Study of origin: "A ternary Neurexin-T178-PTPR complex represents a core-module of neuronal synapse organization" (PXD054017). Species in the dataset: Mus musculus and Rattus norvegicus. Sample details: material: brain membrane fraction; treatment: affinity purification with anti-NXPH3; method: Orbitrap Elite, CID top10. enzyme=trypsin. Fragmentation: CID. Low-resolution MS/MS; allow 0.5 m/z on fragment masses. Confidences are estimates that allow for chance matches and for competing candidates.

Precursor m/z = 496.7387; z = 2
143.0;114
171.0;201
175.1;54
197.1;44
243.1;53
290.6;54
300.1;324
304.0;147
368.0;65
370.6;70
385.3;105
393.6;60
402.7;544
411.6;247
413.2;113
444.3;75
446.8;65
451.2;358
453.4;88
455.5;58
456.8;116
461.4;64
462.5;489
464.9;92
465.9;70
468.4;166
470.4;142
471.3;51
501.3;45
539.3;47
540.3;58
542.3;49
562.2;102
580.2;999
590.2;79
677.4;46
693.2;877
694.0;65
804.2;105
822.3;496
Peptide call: GLEIEM(ox)ER
Probability correct: 0.99
Mods: oxidation on M6 | Calculated monoisotopic mass: 991.4644 Da | Explained intensity: 71% | Cleavages seen: 7 of 7 | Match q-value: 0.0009 | Neutral mass: 991.463 Da
Annotated peaks:
143.0;114 "a2"
171.0;201 "b2"
175.1;54 "y1"
197.1;44 "?"
243.1;53 "?"
290.6;54 "y4^2"
300.1;324 "b3"
304.0;147 "y2"
368.0;65 "?"
370.6;70 "?"
385.3;105 "?"
393.6;60 "?"
402.7;544 "y6-H2O^2"
411.6;247 "y6^2"
413.2;113 "b4"
444.3;75 "?"
446.8;65 "?"
451.2;358 "y3"
453.4;88 "?"
455.5;58 "?"
456.8;116 "?"
461.4;64 "?"
462.5;489 "?"
464.9;92 "?"
465.9;70 "?"
468.4;166 "y7^2"
470.4;142 "?"
471.3;51 "?"
501.3;45 "?"
539.3;47 "?"
540.3;58 "?"
542.3;49 "b5"
562.2;102 "y4-H2O"
580.2;999 "y4"
590.2;79 "?"
677.4;46 "?"
693.2;877 "y5"
694.0;65 "?"
804.2;105 "y6-H2O"
822.3;496 "y6"